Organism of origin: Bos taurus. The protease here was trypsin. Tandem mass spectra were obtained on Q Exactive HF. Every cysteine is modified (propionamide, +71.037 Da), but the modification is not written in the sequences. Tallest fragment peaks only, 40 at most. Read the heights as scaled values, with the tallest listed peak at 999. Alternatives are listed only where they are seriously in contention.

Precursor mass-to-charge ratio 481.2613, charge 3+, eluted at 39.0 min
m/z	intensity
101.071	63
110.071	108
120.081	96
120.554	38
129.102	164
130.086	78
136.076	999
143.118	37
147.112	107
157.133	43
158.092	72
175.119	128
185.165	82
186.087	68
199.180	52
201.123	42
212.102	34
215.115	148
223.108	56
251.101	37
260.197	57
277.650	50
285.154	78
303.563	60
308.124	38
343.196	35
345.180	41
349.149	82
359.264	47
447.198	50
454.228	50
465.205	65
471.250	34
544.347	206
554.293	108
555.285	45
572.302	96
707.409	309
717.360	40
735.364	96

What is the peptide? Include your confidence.
1. KDVQTYYGQVLK [99%]

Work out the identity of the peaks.
immonium Q = 101.071; y1-H2O = 129.102; y1-NH3 = 130.086; immonium Y = 136.076; y1 = 147.112; internal GQ-CO = 158.092; internal GQ = 186.087; y2 = 260.197; b5-H2O 2+ = 277.650; internal GQV = 285.154; b3 = 343.196; internal YGQ = 349.149; y3 = 359.264; b4-NH3 = 454.228; b4 = 471.250; y5 = 544.347; b5-H2O = 554.293; b5 = 572.302; y6 = 707.409; b6-H2O = 717.360; b6 = 735.364

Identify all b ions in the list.
b3, b4, b5 and b6.

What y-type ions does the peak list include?
y1, y2, y3, y5 and y6.

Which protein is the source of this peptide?
Arsenite methyltransferase (AS3MT, A0A3Q1N140), residues 11 to 22.